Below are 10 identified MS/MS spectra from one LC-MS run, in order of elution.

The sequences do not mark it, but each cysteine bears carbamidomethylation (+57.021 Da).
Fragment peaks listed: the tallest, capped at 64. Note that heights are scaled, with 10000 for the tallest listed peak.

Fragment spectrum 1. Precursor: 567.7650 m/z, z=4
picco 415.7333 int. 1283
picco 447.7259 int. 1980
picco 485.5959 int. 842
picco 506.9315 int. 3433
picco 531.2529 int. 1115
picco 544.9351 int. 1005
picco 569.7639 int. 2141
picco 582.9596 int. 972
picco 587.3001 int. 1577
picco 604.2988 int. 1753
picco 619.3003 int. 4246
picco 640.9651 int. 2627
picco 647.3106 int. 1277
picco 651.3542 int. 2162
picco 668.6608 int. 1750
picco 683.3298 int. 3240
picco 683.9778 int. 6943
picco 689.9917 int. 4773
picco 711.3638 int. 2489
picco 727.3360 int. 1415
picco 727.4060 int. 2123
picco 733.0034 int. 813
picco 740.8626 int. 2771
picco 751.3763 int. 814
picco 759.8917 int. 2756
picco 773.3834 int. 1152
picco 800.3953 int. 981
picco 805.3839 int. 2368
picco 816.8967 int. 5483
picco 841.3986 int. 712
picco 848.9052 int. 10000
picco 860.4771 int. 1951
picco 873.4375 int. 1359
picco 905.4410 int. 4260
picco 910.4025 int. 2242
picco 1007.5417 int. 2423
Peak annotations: 447.7259 = y7²⁺, 569.7639 = y9²⁺ +ED, 619.3003 = y10²⁺ +V, 740.8626 = y12²⁺ +DK, 805.3839 = y13²⁺ +E, 848.9052 = y14²⁺ +S, 905.4410 = y15²⁺ +L, 689.9917 = y17³⁺ +EE, 733.0034 = y18³⁺ +E, 587.3001 = y10-CH4SO²⁺, 773.3834 = y13-CH4SO²⁺, 816.8967 = y14-CH4SO²⁺, 873.4375 = y15-CH4SO²⁺
Candidate: AEEELSEDKVEDTDRLM[+15.9949]SR (high)
Chemical formula: C90H150N26O40S
Neutral mass: 2267.031 Da

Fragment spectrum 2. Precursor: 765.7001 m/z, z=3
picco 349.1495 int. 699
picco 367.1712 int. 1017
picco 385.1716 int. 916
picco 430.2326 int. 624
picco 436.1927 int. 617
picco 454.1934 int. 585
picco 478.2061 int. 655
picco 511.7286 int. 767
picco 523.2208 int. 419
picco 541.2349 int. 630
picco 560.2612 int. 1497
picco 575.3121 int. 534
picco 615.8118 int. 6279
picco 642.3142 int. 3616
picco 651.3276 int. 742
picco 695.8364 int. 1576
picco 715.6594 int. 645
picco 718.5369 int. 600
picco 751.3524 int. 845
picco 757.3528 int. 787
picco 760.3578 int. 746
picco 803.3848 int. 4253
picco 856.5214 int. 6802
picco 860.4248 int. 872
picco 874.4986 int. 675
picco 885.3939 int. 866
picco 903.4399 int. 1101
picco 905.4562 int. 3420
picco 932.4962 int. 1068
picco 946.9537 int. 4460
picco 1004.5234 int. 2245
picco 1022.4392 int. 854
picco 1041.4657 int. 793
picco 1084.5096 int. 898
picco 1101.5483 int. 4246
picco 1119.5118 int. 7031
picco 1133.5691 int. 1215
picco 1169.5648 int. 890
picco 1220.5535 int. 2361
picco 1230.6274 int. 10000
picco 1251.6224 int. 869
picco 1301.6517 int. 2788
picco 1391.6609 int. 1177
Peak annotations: 430.2326 = y4, 642.3142 = y6 +PD, 885.3939 = y8 +QD, 1022.4392 = y9 +H, 511.7286 = y9²⁺, 1119.5118 = y10 +P, 560.2612 = y10²⁺, 1220.5535 = y11 +T, 695.8364 = y13²⁺ +GL, 803.3848 = y15²⁺ +SQ, 903.4399 = y17²⁺ +SL, 946.9537 = y18²⁺ +S, 751.3524 = y14-NH3²⁺, 385.1716 = b4-H2O, 478.2061 = int. PHQD
Candidate: EATTSSLSQGLTPHQDPDDAPK (fairly high)
Chemical formula: C95H151N27O39
Neutral mass: 2294.078 Da
Probably mixed in: EVAPEVTTQAEEVK, 2+, precursor 765.39. Ions: 905.4562 = y8, 1004.5234 = y9, 1133.5691 = y10, 1230.6274 = y11

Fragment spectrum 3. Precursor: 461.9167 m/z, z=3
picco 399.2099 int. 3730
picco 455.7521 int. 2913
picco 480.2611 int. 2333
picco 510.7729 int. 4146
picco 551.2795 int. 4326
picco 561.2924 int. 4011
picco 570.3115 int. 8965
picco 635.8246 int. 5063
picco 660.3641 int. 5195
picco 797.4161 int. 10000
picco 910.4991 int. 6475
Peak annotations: 561.2924 = y5, 660.3641 = y6 +V, 797.4161 = y7 +H, 399.2099 = y7²⁺, 910.4991 = y8 +I, 455.7521 = y8²⁺, 570.3115 = y10²⁺ +TQ, 635.8246 = y11²⁺ +M, 510.7729 = y9-H2O²⁺
Candidate: LMTQIHVEAVDK (high)
Chemical formula: C60H102N16O19S
Neutral mass: 1382.728 Da

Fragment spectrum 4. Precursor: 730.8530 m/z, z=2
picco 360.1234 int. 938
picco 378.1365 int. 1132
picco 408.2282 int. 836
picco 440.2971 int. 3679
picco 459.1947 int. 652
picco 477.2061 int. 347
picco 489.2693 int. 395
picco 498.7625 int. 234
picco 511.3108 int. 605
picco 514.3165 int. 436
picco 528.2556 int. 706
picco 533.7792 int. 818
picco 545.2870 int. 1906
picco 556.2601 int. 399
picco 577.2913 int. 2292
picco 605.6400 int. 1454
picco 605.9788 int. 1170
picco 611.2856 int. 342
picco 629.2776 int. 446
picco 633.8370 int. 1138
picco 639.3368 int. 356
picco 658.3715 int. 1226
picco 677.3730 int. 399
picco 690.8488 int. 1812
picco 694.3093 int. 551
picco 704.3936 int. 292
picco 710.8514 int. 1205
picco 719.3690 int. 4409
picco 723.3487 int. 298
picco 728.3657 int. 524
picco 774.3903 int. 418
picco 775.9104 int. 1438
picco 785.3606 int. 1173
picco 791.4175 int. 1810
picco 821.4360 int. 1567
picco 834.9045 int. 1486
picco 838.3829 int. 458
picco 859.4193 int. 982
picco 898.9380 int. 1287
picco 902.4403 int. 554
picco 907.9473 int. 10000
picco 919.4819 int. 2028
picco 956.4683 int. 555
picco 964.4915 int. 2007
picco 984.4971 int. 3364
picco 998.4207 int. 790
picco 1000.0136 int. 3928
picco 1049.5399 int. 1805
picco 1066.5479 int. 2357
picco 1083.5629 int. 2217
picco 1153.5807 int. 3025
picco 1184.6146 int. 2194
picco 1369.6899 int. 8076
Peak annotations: 408.2282 = y3 +NFK, 545.2870 = y4 +H, 658.3715 = y5 +I, 821.4360 = y6 +Y, 984.4971 = y7 +Y, 1083.5629 = y8 +V, 1184.6146 = y9 +T, 378.1365 = b3 +M[+15.9949]ET, 477.2061 = b4 +V, 528.2556 = y4-NH3, 1066.5479 = y8-NH3, 533.7792 = y8-NH3²⁺, 360.1234 = b3-H2O, 459.1947 = b4-H2O
Candidate: M[+15.9949]ETVYYIHNFK (high)
Chemical formula: C68H97N15O19S
Neutral mass: 1459.691 Da

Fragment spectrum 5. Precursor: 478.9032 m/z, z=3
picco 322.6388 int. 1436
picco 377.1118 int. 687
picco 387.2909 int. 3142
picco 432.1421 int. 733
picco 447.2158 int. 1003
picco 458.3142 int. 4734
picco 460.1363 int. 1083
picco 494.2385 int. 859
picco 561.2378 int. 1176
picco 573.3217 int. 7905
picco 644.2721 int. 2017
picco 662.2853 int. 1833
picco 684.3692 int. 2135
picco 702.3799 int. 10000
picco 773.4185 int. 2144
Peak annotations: 458.3142 = y4, 702.3799 = y6 +ED, 773.4185 = y7 +A, 561.2378 = b5, 662.2853 = b6 +T, 684.3692 = y6-H2O, 644.2721 = b6-H2O, 377.1118 = int. DM[+15.9949]N
Candidate: ALDM[+15.9949]NTAEDAIVR (fairly high)
Chemical formula: C58H99N17O23S
Neutral mass: 1433.688 Da

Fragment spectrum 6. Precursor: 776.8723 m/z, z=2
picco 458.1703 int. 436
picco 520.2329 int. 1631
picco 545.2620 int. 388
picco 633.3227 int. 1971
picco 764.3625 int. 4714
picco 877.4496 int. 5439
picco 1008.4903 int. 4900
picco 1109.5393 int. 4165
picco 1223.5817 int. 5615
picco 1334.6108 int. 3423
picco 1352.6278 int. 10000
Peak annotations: 633.3227 = y5, 764.3625 = y6 +M, 877.4496 = y7 +L, 1008.4903 = y8 +M, 1109.5393 = y9 +T, 1223.5817 = y10 +N, 1352.6278 = y11 +E, 545.2620 = b5, 1334.6108 = y11-H2O
Candidate: TVENTMLMLTEDR (high)
Chemical formula: C63H109N17O24S2
Neutral mass: 1551.730 Da

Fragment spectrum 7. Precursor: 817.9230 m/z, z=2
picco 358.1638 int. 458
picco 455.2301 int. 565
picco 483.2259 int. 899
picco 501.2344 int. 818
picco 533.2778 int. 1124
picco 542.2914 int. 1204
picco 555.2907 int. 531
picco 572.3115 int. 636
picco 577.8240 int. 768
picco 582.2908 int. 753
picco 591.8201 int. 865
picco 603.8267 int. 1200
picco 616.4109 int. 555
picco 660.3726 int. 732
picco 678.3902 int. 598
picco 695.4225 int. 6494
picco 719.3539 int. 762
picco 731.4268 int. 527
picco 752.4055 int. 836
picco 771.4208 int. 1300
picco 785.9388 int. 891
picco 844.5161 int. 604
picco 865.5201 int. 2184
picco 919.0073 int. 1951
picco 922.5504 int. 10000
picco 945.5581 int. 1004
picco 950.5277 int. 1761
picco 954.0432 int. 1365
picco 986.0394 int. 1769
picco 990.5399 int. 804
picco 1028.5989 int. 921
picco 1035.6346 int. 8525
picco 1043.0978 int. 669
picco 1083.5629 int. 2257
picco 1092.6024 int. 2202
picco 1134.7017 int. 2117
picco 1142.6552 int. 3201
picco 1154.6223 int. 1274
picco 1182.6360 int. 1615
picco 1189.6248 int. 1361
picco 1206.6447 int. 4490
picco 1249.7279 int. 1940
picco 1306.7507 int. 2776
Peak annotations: 616.4109 = y5, 731.4268 = y6 +D, 844.5161 = y7 +L, 945.5581 = y8 +T, 1092.6024 = y9 +M[+15.9949], 1206.6447 = y10 +N, 603.8267 = y10²⁺, 660.3726 = y11²⁺ +L, 1028.5989 = y9-CH4SO, 1189.6248 = y10-NH3
Candidate: [+42.0106]-SDALNM[+15.9949]TLDEIVKK (high)
Chemical formula: C69H119N17O26S
Neutral mass: 1633.831 Da

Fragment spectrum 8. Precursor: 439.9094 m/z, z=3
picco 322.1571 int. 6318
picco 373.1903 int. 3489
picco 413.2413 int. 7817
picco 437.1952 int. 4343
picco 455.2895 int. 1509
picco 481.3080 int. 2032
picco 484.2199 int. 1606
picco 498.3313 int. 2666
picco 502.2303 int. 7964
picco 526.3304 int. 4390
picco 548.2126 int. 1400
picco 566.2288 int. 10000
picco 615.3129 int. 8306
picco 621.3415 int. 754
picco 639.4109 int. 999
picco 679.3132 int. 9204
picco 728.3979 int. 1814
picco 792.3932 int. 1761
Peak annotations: 322.1571 = y2 +M[+15.9949]R, 566.2288 = y4 +ED, 679.3132 = y5 +L, 792.3932 = y6 +L, 413.2413 = b4, 526.3304 = b5 +L, 639.4109 = b6 +L, 502.2303 = y4-CH4SO, 548.2126 = y4-H2O, 615.3129 = y5-CH4SO, 728.3979 = y6-CH4SO, 498.3313 = a5, 455.2895 = int. LLDL
Candidate: ALLDLLLEDM[+15.9949]R (high)
Chemical formula: C57H100N14O19S
Neutral mass: 1316.706 Da

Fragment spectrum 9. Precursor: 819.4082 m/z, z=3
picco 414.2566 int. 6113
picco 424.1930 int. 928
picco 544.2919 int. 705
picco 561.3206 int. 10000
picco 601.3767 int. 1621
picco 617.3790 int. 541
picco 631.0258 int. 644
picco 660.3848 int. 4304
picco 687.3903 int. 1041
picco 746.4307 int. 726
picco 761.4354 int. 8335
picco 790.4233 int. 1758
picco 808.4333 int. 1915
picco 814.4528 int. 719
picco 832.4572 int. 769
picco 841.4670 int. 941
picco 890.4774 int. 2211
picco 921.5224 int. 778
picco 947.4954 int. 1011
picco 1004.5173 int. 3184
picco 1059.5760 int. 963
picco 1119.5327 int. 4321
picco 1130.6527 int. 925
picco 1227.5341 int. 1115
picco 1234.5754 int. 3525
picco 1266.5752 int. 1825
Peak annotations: 561.3206 = y5, 660.3848 = y6 +V, 761.4354 = y7 +T, 890.4774 = y8 +E, 947.4954 = y9 +G, 1004.5173 = y10 +G, 1119.5327 = y11 +D, 1234.5754 = y12 +D, 808.4333 = b7, 921.5224 = b8 +L, 544.2919 = y5-NH3, 790.4233 = b7-H2O, 1059.5760 = b10-CH4SO, 424.1930 = int. LM[+15.9949]Y
Candidate: IATVLM[+15.9949]YLSDVDDGGETVFPAAR (fairly high)
Chemical formula: C108H170N26O37S
Neutral mass: 2455.203 Da

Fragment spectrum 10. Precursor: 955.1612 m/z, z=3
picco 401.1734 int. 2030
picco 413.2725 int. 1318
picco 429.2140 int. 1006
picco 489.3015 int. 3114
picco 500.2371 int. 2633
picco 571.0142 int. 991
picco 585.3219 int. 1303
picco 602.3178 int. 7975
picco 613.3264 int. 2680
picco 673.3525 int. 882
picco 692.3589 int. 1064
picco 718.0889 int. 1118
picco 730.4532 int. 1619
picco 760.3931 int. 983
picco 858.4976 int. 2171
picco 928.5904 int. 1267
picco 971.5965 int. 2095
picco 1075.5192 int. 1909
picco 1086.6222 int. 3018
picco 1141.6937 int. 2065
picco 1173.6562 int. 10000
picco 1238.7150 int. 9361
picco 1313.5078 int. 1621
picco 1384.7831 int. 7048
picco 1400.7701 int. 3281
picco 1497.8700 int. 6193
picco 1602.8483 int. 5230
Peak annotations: 489.3015 = y5, 730.4532 = y7 +QI, 858.4976 = y8 +Q, 971.5965 = y9 +L, 1086.6222 = y10 +D, 1173.6562 = y11 +S, 1400.7701 = y14 +GAV, 1602.8483 = y16 +TT, 401.1734 = b4, 500.2371 = b5 +V, 613.3264 = b6 +I, 760.3931 = b7 +F
Candidate: AAEEVIFGESEVTTGAVSDLQQITGLAK (fairly high)
Chemical formula: C124H203N31O46
Neutral mass: 2862.462 Da

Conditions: The material is from Arabidopsis thaliana. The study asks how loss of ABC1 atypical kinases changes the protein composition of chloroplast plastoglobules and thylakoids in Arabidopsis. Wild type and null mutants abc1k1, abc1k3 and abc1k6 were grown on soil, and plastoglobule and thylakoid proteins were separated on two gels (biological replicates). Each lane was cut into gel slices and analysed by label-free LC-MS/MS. Recorded for this sample: strain: Col-0; time: 2.5 weeks growth; medium: soil, 16 hour photoperiod. The protease used was trypsin. Instrument | Q Exactive.